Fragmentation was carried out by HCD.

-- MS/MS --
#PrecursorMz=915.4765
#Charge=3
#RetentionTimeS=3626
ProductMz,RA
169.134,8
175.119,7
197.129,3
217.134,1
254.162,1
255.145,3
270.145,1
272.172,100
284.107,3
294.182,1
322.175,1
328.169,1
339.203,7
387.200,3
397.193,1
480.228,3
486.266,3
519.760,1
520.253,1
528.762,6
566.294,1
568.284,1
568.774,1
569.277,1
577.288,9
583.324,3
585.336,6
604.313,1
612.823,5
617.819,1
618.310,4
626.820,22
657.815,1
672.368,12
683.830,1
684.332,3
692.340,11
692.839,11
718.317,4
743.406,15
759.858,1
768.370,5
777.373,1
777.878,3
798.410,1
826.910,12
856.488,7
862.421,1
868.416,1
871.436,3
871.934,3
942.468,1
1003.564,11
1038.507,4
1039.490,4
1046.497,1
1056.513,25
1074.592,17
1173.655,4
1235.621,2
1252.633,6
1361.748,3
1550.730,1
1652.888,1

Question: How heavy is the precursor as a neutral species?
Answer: 2743.408 Da. Working: subtract the proton mass 1.00728 from the m/z, then multiply by 3.

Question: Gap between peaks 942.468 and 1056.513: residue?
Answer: That is a gap of 114.045, so it matches asparagine (N) (residue mass 114.043).

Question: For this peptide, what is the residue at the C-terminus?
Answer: Arginine (R).

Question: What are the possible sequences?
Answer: {"QPIPFSQSGNPVMSTVAFLASVVDPR": "high, 99%"}

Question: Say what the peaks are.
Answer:
mz,ion
169.134,int(PV-CO)
175.119,y1
197.129,int(PV)
254.162,y2-H2O
255.145,y2-NH3
272.172,y2
322.175,b3-NH3
328.169,int(PVM)
339.203,b3
387.200,y3
486.266,y4
566.294,b5-NH3
583.324,b5
585.336,y5
672.368,y6
743.406,y7
798.410,b7
856.488,y8
868.416,b8-NH3
942.468,b9
1003.564,y9
1038.507,b10-H2O
1039.490,b10-NH3
1056.513,b10
1074.592,y10
1173.655,y11
1252.633,b12
1361.748,y13

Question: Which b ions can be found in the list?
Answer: b3, b5, b7, b9, b10 and b12.

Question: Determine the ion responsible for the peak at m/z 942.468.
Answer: mz=942.468; ion=b9; description=the first 9 residues (QPIPFSQSG), charge 1+